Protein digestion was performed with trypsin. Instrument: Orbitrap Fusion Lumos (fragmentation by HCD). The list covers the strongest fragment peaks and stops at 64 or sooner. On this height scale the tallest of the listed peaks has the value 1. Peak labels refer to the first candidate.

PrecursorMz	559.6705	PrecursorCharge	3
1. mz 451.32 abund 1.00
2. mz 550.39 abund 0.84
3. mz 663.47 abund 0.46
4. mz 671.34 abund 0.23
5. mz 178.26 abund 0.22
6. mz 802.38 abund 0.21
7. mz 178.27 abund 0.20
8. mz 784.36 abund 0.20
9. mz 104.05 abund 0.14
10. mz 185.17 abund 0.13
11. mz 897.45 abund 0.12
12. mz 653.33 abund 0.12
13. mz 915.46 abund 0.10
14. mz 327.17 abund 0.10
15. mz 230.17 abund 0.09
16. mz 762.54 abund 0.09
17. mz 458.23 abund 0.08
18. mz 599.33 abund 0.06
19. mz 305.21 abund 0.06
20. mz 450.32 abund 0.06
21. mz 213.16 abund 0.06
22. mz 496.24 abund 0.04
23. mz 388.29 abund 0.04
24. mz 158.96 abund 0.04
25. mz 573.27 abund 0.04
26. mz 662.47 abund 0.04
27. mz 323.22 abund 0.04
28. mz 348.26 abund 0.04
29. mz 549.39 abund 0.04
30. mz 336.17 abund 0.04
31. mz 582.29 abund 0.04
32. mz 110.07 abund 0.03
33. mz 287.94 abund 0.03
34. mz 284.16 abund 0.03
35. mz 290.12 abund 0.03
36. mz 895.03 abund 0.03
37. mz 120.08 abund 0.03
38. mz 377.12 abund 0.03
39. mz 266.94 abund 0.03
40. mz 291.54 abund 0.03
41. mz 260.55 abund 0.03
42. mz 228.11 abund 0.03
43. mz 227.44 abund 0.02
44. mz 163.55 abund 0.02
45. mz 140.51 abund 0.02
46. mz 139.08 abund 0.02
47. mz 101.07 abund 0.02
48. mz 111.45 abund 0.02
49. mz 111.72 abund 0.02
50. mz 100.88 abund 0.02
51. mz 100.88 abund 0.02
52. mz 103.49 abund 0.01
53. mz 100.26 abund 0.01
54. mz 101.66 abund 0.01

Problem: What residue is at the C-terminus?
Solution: Lysine, written K.

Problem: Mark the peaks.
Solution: 451.32 [y1 +K(+304.21)]; 550.39 [y2 +V]; 663.47 [y3 +L]; 762.54 [y4 +V]; 671.34 [b7]; 802.38 [b8 +M]; 915.46 [b9 +L]; 496.24 [b5-NH3]; 582.29 [b6-H2O]; 653.33 [b7-H2O]; 784.36 [b8-H2O]; 897.45 [b9-H2O]; 101.07 [a1]; 185.17 [internal LV-CO]; 213.16 [internal LV]; 284.16 [internal SPV]; 290.12 [internal SAM]; 599.33 [internal PVSAML]; 104.05 [M immonium]; 305.21 [whole tag]

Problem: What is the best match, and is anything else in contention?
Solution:
* QTSPVSAMLVLVK(+304.21) (prob. 99%)

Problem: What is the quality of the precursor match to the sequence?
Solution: The computed m/z is 559.6695; the error is therefore +1.8 ppm.

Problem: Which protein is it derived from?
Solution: EGF-containing fibulin-like extracellular matrix protein 1 (Efemp1, Q8BPB5), residues 441 to 453.

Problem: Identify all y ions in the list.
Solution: y1, y2, y3 and y4.